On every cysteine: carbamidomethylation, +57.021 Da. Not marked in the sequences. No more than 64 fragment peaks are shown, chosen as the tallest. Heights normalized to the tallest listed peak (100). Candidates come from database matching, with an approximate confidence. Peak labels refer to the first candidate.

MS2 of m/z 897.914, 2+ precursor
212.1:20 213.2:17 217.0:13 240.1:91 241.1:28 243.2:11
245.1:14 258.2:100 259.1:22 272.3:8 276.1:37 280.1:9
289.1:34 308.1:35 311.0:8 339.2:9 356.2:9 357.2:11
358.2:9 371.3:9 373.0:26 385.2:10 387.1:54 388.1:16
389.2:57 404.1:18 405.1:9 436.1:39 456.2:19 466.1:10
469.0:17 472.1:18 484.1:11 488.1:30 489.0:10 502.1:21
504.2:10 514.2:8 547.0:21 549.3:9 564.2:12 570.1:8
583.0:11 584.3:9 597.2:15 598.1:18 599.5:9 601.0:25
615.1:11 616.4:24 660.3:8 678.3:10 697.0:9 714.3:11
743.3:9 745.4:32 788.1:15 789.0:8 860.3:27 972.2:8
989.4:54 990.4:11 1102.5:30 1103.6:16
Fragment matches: y2 +EK (276.1), y3 +I (389.2), y4 +V (488.1), y5 +Q (616.4), y6 +E (745.4), y7 +D (860.3), y8 +E (989.4), y9 +L (1102.5), b2 +EQ (258.2), y3-H2O (371.3), b2-H2O (240.1), b3-H2O (387.1), y4 13C (489.0), y8 13C (990.4), y9 13C (1103.6)
Potential peptides:
  EQFCQLEDEQVIEK	0.99
Modifications: only the fixed ones | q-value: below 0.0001 | Source protein: RNA polymerase sigma-H factor (sigH, P17869) | Position in protein: 13-26 | Organism: Bacillus subtilis | Order not shown by the fragments: E1-Q2, F3-Q5, E13-K14

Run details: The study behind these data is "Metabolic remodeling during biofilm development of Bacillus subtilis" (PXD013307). Taxonomy: Bacillus subtilis subsp. subtilis NCIB 3610 = ATCC 6051 = DSM 10. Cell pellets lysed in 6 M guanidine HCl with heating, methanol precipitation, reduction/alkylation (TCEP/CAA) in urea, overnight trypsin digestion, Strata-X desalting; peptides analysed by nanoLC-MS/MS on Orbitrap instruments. Sample details: strain: NCIB 3610; material: pellicle biofilm cells; time: 28 h. Protease for the digest: trypsin. Fragmentation was carried out by HCD. Fragment masses are of low resolution, good to about 0.5 m/z.